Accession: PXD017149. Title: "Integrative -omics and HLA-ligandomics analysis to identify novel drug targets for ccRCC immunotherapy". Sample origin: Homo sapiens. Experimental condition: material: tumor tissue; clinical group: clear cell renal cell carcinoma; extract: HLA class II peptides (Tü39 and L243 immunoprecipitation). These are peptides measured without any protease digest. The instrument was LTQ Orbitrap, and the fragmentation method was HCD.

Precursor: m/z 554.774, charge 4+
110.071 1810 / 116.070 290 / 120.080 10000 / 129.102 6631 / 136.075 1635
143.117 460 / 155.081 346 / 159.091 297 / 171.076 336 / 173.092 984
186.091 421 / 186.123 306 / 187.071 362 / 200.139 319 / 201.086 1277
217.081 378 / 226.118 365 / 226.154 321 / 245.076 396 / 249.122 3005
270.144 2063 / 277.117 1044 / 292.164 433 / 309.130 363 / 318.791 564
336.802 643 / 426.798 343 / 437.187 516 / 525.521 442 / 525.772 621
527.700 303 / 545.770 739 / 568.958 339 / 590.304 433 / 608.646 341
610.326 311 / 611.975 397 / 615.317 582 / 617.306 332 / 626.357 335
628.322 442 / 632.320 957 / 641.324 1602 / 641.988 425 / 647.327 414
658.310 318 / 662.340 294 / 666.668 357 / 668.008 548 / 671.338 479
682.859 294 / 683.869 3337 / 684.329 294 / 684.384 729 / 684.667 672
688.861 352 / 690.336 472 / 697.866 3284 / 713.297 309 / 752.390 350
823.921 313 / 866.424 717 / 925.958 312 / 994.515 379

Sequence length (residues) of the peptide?
19 residues in total.

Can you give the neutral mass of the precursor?
The m/z less the proton mass (1.00728), all multiplied by 4, is 2215.067 Da.

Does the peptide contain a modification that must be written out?
No modifications to list.

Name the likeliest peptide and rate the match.
FEGNHQFAKYKSFKVADEA - high

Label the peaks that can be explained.
110.071 immonium H; 120.080 immonium F; 136.075 immonium Y; 187.071 EG internal; 200.139 AK internal; 201.086 y2-H2O; 217.081 DE-CO internal; 245.076 DE internal; 249.122 a2; 277.117 b2; 292.164 KY internal; 309.130 GNH internal; 437.187 GNHQ internal; 590.304 y15(3+); 628.322 b16(3+); 632.320 y6; 647.327 y17(3+); 666.668 b17(3+); 690.336 y18(3+); 713.297 b6; 752.390 y13(2+); 866.424 y8; 994.515 y9

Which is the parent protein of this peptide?
Ficolin-1 (FCN1, O00602), residues 211 to 229.

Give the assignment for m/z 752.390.
Ion y13(2+) is the peak at m/z 752.390: the last 13 residues (FAKYKSFKVADEA), charge 2+.